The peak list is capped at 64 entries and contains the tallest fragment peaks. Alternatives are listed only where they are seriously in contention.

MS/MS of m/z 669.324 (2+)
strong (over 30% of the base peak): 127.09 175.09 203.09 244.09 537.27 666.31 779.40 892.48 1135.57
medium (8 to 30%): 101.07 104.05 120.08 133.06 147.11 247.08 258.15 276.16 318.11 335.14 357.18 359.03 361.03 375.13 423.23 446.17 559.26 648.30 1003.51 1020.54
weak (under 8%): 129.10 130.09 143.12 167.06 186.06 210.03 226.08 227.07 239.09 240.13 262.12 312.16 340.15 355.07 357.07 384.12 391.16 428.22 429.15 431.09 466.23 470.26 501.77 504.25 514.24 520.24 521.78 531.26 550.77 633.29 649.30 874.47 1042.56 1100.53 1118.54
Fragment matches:
ion	m/z
y1+	147.11
y2+	276.16
y3+	423.23
y4+	537.27
y5+	666.31
y6+	779.40
y7+	892.48
y8+	1020.54
y9+	1135.57
b2+	203.09
b3+	318.11
b4+	446.17
b5+	559.26
y1-H2O+	129.10
y1-NH3+	130.09
y2-H2O+	258.15
y4-NH3+	520.24
y5-H2O+	648.30
y7-H2O+	874.47
y8-NH3+	1003.51
y8-H2O++	501.77
y9-NH3+	1118.54
b4-NH3+	429.15
a2+	175.09
a5+	531.26
DQ internal	244.09
MD internal	247.08
NF internal	262.12
DQL internal	357.18
MDQ internal	375.13
ENF internal	391.16
DQLI internal	470.26
IENF internal	504.25
immonium Q	101.07
immonium M	104.05
immonium F	120.08
Peptide candidates:
1. AMDQLIENFEK	0.99
Modifications: none
Intensity explained: 76%
Measured neutral mass: 1336.633 Da
Stretches of unproven order: A1-M2

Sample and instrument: The enzyme used for digestion was trypsin. What were the spectra measured on? Q Exactive.